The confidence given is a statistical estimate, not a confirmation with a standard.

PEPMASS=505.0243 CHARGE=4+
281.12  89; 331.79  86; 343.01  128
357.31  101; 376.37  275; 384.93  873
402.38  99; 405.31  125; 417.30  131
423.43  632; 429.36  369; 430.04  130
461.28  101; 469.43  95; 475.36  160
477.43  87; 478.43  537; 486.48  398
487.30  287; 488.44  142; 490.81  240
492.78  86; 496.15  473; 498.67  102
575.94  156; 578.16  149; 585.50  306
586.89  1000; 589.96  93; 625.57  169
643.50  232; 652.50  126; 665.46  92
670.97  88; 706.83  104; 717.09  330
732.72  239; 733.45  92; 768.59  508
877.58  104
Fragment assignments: 357.31 -> y3 | 384.93 -> y7++ | 423.43 -> b7++ | 469.43 -> b4-NH3 | 486.48 -> b4 | 585.50 -> b5 | 586.89 -> y10++ | 589.96 -> b9++ | 625.57 -> b10++ | 643.50 -> y11++ | 717.09 -> y12++ | 732.72 -> b6 | 768.59 -> y7
Putative peptide: KEDLVFIFWAPENAPLK (prob. 99%)
Elemental formula: C98H145N21O25 | Calculated monoisotopic mass: 2016.0720 Da | Precursor error: -2.0 ppm | Explained intensity: 52% | Protein match: Cofilin-1 (Cfl1, P18760)

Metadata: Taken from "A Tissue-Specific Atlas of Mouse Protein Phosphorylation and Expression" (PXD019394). Sample source (organism): Mus musculus. Sample details: run type: fraction series; material: brain; extract: whole proteome, in-gel tryptic digest; fraction: 11. Digestion protease: trypsin. Fragmentation was carried out by CID, with LTQ Orbitrap as the instrument. The fragment scans are low resolution (about ±0.5 m/z).